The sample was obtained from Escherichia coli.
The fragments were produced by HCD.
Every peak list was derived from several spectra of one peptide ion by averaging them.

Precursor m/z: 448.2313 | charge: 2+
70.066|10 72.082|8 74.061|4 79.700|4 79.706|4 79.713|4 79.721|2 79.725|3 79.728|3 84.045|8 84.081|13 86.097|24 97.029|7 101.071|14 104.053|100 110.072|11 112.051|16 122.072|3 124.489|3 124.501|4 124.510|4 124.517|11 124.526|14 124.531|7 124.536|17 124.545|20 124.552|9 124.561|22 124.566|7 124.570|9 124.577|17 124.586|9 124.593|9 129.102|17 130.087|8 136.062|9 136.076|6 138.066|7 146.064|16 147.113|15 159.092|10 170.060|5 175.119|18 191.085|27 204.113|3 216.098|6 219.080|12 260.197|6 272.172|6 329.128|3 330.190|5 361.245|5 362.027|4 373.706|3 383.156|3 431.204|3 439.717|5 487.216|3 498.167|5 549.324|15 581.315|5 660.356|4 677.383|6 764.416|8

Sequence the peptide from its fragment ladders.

From precursor m/z 448.2313 and charge 2+, the neutral mass comes to 894.448 Da.

y ions: C-terminus first, starting mass water plus a proton (19.018):
y1 147.113: +128.095 = K
y2 260.197: +113.084 = L/I
y3 361.245: +101.048 = T
y5 549.324: +188.079 = maybe G + M, or S + T; order not shown
y6 677.383: +128.059 = Q
y7 764.416: +87.033 = S
Intact peptide (MH+) less the final y ion: 131.04 = M

These steps get as far as MSQ[188.079 Da]TLK, leaving the gaps open. L stands for leucine or isoleucine, which have the same mass.

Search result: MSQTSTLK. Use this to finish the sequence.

The gap of 188.079 is TS, calculated 188.080.
Calculated mass 894.448 Da; observed 894.448 Da.

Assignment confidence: 99%
Assigned peaks: 104.053 imm(M), 191.085 a2, 86.097 imm(L/I), 129.102 y1-H2O, 147.113 y1, 549.324 y5, 101.071 imm(Q), 84.081 imm(K-NH3), 219.080 b2, 130.087 y1-NH3, 764.416 y7, 84.045 imm(Q-NH3), 260.197 y2, 677.383 y6, 330.190 y6-H2O++, 439.717 parent-NH3++, 361.245 y3, 74.061 imm(T), 660.356 y6-NH3, 373.706 y7-H2O++, 329.128 b3-H2O